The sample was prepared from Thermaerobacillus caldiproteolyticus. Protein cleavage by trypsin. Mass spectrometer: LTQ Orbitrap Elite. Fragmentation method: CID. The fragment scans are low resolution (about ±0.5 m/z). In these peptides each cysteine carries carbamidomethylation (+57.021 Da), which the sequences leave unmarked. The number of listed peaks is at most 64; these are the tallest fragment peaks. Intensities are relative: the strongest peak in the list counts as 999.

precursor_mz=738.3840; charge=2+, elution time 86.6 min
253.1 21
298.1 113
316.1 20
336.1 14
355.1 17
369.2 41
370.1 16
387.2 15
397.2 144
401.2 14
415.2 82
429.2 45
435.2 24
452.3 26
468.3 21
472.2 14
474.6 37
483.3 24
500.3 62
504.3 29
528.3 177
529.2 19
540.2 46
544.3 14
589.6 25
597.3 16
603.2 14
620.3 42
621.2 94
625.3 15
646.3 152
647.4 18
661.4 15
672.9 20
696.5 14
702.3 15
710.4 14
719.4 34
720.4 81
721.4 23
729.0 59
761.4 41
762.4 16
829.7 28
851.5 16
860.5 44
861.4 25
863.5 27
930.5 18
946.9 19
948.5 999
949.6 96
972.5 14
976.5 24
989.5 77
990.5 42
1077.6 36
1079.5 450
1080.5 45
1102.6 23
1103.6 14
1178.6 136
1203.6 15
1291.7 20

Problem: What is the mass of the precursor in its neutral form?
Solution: That works out to 1474.753 Da: (m/z − 1.00728) × 2.

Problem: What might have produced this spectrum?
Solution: AILVMPDTMSLER (99%)

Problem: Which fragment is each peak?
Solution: 504.3 is y4, 948.5 is y8, 1079.5 is y9, 540.2 is y9^2+, 1178.6 is y10, 646.3 is y11^2+, 298.1 is b3, 397.2 is b4, 528.3 is b5, 719.4 is y6-NH3, 500.3 is a5, 529.2 is b5 M+1, 949.6 is y8 M+1, 1080.5 is y9 M+1

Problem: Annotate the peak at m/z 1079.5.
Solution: Ion: y9. m/z: 1079.5. Corresponds to the last 9 residues (MPDTMSLER), charge 1+.

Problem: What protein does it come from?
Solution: Cysteine synthase (HNR31_003544, A0A7W0BZF2), residues 91 to 103.

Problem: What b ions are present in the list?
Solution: b3, b4 and b5.

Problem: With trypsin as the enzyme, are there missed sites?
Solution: None.